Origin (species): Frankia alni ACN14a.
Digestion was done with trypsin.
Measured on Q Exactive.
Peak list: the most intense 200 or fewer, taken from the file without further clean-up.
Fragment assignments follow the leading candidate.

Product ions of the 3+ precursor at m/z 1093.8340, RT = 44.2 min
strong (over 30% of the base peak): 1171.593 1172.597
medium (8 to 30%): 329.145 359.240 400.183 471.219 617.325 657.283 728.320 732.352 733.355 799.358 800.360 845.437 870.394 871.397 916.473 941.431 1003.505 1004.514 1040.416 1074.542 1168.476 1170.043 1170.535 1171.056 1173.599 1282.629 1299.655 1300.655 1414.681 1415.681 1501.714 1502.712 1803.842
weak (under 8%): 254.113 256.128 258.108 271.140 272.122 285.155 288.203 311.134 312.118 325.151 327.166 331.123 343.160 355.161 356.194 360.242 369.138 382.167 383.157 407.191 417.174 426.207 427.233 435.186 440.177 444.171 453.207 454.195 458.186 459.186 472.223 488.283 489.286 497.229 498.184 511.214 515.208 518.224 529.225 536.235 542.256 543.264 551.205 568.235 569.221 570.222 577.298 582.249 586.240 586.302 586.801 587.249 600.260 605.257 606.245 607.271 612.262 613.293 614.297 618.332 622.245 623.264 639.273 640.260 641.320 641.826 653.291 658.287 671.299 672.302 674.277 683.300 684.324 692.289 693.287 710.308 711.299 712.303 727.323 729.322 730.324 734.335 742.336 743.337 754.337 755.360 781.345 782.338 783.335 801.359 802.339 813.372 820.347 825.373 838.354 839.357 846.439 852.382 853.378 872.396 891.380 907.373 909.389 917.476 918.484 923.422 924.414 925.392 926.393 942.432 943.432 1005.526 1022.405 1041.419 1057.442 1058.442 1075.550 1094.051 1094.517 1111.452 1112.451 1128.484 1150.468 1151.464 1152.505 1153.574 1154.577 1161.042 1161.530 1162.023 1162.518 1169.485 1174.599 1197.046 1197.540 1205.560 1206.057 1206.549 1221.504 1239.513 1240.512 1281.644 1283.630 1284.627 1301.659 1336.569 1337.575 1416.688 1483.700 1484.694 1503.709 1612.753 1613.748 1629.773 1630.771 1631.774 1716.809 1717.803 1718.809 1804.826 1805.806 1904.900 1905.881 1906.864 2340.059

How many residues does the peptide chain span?
The peptide is 33 residues long.

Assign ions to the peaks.
b3-NH3 254.113 | internal APS 256.128 | internal QE 258.108 | b3 271.140 | internal PSS 272.122 | internal AAAA 285.155 | y2 288.203 | internal AQE-H2O 311.134 | internal AAPS 327.166 | internal AQE 329.145 | internal QSD 331.123 | internal APSS 343.160 | y3 359.240 | y3 isotope 360.242 | b4-NH3 383.157 | b4 400.183 | internal PSSY 435.186 | internal QEAD 444.171 | b5-H2O 453.207 | b5-NH3 454.195 | internal QSDQ 459.186 | b5 471.219 | b5 isotope 472.223 | y4 488.283 | y4 isotope 489.286 | internal PSSYT 536.235 | b6-H2O 568.235 | b6-NH3 569.221 | b6-NH3 isotope 570.222 | y11-H2O(2+) 577.298 | b6 586.240 | y11(2+) 586.302 | y11(2+) isotope 586.801 | b6 isotope 587.249 | y5 617.325 | y5 isotope 618.332 | internal PSSYTS 623.264 | b7-H2O 639.273 | b7-NH3 640.260 | y12-H2O(2+) 641.320 | y12-H2O(2+) isotope 641.826 | b7 657.283 | b7 isotope 658.287 | b8-H2O 710.308 | b8-NH3 711.299 | b8-NH3 isotope 712.303 | b8 728.320 | b8 isotope 729.322 | b8 2nd isotope 730.324 | y6 732.352 | y6 isotope 733.355 | b9-H2O 781.345 | b9-NH3 782.338 | b9-NH3 isotope 783.335 | b9 799.358 | b9 isotope 800.360 | b9 2nd isotope 801.359 | y7 845.437 | y7 isotope 846.439 | b10-H2O 852.382 | b10 870.394 | b10 isotope 871.397 | b10 2nd isotope 872.396 | y8 916.473 | y8 isotope 917.476 | y8 2nd isotope 918.484 | b11-H2O 923.422 | b11 941.431 | b11 isotope 942.432 | b11 2nd isotope 943.432 | y9 1003.505 | y9 isotope 1004.514 | y9 2nd isotope 1005.526 | y10 1074.542 | y10 isotope 1075.550 | y11-H2O 1153.574 | y11-H2O isotope 1154.577 | y22-NH3(2+) 1161.530 | y22-NH3(2+) isotope 1162.023 | y22-NH3(2+) 2nd isotope 1162.518 | y22(2+) 1170.043 | y22(2+) isotope 1170.535 | y11 1171.593 | y11 isotope 1172.597 | y11 2nd isotope 1173.599 | y11 3rd isotope 1174.599 | y23-NH3(2+) 1197.046 | y23-NH3(2+) isotope 1197.540 | y23(2+) 1205.560 | y23(2+) isotope 1206.057 | y23(2+) 2nd isotope 1206.549 | y12-H2O 1281.644 | y12-NH3 1282.629 | y12-NH3 isotope 1283.630 | y12-NH3 2nd isotope 1284.627 | y12 1299.655 | y12 isotope 1300.655 | y12 2nd isotope 1301.659 | y13 1414.681 | y13 isotope 1415.681 | y13 2nd isotope 1416.688 | y14-H2O 1483.700 | y14-NH3 1484.694 | y14 1501.714 | y14 isotope 1502.712 | y14 2nd isotope 1503.709 | y15-NH3 1612.753 | y15-NH3 isotope 1613.748 | y15 1629.773 | y15 isotope 1630.771 | y15 2nd isotope 1631.774 | y16 1716.809 | y16 isotope 1717.803 | y16 2nd isotope 1718.809 | y17 1803.842

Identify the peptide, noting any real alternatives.
AAQEADAAAAAPSSYTSSQSDQPASAIDEEALR
Match probability: 99%
Runners-up: n/a

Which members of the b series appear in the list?
b3, b4, b5, b6, b7, b8, b9, b10 and b11.

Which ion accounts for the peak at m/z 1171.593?
Ion: y11. m/z: 1171.593. Corresponds to the last 11 residues (PASAIDEEALR), charge 1+.

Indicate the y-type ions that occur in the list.
y2, y3, y4, y5, y6, y7, y8, y9, y10, y11, y12, y13, y14, y15, y16, y17, y22 and y23.